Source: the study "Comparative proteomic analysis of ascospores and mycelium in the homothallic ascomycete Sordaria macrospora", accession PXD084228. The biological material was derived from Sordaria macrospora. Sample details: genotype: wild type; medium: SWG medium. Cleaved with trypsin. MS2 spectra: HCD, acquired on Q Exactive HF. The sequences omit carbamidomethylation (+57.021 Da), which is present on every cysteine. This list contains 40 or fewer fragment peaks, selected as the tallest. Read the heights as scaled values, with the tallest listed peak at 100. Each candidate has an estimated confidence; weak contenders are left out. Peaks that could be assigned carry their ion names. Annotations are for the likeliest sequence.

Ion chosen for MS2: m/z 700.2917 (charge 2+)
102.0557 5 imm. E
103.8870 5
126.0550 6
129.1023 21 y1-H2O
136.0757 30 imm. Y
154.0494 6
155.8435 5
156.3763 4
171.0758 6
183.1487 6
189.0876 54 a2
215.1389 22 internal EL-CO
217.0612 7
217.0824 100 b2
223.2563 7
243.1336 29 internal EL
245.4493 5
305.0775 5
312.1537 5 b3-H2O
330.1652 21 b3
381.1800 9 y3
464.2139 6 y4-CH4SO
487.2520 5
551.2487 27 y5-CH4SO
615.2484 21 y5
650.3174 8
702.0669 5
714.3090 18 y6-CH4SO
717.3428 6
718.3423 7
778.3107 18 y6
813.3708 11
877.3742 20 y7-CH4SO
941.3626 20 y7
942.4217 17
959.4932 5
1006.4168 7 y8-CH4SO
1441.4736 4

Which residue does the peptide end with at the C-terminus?
Lysine, symbol K.

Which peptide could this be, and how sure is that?
SELEYYSM[+15.9949]M[+15.9949]SK
Reliability: almost certain, 99%
Could also be: none

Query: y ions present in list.
y3, y5, y6 and y7.

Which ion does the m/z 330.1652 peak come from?
m/z 330.1652, ion b3, the first 3 residues (SEL), charge 1+.